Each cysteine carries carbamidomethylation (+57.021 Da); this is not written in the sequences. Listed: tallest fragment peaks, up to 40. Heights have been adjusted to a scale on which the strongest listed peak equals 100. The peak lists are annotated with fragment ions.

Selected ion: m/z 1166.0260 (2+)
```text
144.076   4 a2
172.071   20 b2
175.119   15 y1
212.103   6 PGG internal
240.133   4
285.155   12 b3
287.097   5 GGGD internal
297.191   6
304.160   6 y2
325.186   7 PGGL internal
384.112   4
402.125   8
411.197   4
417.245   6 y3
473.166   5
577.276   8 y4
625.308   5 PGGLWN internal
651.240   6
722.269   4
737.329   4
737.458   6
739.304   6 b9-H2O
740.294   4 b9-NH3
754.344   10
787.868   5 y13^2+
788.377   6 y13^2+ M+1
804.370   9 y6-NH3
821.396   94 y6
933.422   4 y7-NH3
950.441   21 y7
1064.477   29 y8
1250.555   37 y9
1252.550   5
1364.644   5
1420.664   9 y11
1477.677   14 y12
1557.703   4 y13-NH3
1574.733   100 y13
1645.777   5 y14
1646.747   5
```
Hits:
1) NGLGGGDDAPGGLWNEPFCLER (0.99)
Formula: C100H147N29O34S
Calculated monoisotopic mass: 2330.0386 Da
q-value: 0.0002
Precursor neutral mass: 2330.037 Da
Stretches of unproven order: N1-G2, G4-D8, G12-L13, P17-F18

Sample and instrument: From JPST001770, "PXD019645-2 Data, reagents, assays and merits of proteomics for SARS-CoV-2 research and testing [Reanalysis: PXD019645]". Digestion was done with trypsin. The data come from Orbitrap Fusion Lumos.